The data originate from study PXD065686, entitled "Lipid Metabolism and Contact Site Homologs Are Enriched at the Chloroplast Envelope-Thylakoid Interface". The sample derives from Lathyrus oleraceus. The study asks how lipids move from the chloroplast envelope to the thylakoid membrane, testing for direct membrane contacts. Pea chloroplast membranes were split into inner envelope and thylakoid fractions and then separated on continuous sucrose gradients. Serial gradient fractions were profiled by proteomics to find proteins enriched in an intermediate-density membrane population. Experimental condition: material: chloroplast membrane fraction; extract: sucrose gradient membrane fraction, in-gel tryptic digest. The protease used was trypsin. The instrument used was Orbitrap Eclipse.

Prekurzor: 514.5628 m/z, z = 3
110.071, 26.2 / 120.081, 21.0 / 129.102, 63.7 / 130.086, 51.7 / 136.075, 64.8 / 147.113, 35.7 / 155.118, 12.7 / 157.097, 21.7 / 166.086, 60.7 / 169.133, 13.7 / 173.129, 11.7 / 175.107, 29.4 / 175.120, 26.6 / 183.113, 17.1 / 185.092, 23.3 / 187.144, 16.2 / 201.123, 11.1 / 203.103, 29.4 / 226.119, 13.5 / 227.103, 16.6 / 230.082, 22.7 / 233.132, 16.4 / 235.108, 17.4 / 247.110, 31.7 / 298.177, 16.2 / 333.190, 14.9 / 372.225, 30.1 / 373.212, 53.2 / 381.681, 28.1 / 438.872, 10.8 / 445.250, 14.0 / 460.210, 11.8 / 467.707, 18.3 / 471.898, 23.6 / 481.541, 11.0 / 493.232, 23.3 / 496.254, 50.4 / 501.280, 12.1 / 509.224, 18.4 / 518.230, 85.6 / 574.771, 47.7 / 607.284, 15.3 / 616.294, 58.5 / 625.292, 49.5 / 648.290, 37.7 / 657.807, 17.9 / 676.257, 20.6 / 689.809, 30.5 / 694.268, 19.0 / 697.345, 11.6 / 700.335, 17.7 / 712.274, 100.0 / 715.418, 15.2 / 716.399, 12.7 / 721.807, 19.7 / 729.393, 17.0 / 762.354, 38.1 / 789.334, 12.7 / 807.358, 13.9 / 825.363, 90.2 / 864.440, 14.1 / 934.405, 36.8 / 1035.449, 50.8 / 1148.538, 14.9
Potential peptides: {"VM[Oxidation]M[Oxidation]LTGDHEYSAR": "99%"}
Modified residues: oxidation on M2 and oxidation on M3
Explained intensity: 44%
Bonds covered: 10 of 12
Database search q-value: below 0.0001
From protein: Cadmium/zinc-transporting ATPase hma1 (KIW84_042571, A0A9D4XBI5)
Location: 632-644
Organism: Pisum sativum
Fragment matches: 175.120 = y1, 333.190 = y3, 496.254 = y4, 625.292 = y5, 762.354 = y6, 381.681 = y6(2+), 934.405 = y8, 467.707 = y8(2+), 1035.449 = y9, 518.230 = y9(2+), 1148.538 = y10, 574.771 = y10(2+), 648.290 = y11(2+), 721.807 = y12(2+), 481.541 = y12(3+), 247.110 = b2, 607.284 = y5-18, 509.224 = y9-18(2+), 616.294 = y11-64(2+), 689.809 = y12-64(2+), 183.113 = b2-64, 493.232 = parent-64(3+), 110.071 = imm. H, 136.075 = imm. Y